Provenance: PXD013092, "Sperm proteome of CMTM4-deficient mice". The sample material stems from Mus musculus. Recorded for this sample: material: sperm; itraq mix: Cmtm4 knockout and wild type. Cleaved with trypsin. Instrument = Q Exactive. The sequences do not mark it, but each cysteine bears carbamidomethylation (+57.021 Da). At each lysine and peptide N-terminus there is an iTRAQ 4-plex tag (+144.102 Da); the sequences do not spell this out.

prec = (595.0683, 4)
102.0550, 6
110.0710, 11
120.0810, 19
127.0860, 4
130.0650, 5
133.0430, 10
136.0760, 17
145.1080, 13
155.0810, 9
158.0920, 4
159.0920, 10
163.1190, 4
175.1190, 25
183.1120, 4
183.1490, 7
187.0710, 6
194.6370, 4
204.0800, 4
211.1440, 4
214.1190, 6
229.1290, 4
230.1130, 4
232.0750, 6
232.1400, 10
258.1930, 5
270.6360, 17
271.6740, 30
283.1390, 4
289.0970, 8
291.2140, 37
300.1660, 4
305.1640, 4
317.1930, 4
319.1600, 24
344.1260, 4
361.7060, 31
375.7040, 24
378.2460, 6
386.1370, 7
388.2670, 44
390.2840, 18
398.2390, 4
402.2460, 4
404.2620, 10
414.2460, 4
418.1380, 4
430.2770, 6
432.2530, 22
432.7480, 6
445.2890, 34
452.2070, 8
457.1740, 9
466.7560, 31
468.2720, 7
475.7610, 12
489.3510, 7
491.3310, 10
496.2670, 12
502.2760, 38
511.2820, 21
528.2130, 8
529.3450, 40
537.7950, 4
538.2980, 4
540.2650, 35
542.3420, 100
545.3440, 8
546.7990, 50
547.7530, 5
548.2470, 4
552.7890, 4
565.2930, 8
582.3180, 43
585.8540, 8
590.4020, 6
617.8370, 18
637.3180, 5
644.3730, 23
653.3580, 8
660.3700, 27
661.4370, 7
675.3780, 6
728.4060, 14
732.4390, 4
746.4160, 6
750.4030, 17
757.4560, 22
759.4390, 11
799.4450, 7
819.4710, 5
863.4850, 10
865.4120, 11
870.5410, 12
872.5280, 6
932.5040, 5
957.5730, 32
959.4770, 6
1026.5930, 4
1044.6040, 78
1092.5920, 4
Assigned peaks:
  102.0550 E immonium
  110.0710 H immonium
  127.0860 int(PG-CO)
  133.0430 C(cam) immonium
  145.1080 tag ion
  155.0810 int(PG)
  183.1490 int(PL-CO)
  187.0710 int(GE)
  194.6370 y2++
  204.0800 int(CA-CO)
  211.1440 int(PL)
  214.1190 int(AAA)
  230.1130 int(SAA)
  232.0750 int(CA)
  232.1400 b1
  270.6360 b4++
  271.6740 y4++
  289.0970 int(CAG)
  291.2140 y1
  319.1600 b5++
  375.7040 b6++
  388.2670 y2
  418.1380 int(CAGE)
  445.2890 y3
  466.7560 b8-H2O++
  475.7610 b8++
  502.2760 b9-H2O++
  511.2820 b9++
  537.7950 b10-H2O++
  538.2980 b10-H2O++ 13C
  540.2650 b4
  542.3420 y4
  546.7990 b10++
  582.3180 b11++
  617.8370 b12++
  637.3180 b5
  653.3580 b13++
  728.4060 y6
  750.4030 b6
  799.4450 y7
  863.4850 b7
  932.5040 b8-H2O
  959.4770 y8
  1092.5920 b10
Assignment: SHGNPLLSAAAAALCAGEPGPK
Est. probability: 0.99
Molecular formula: C97[13C]6H169N29[15N]2O31S; Monoisotopic mass: 2376.2463 Da; Share of listed intensity explained: 54%; Bonds covered: 18 of 21; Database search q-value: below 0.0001; From protein: Alpha-mannosidase 2C1 (Man2c1, Q91W89); Location: 600-621; Order not shown by the fragments: H2-N4, G17-E18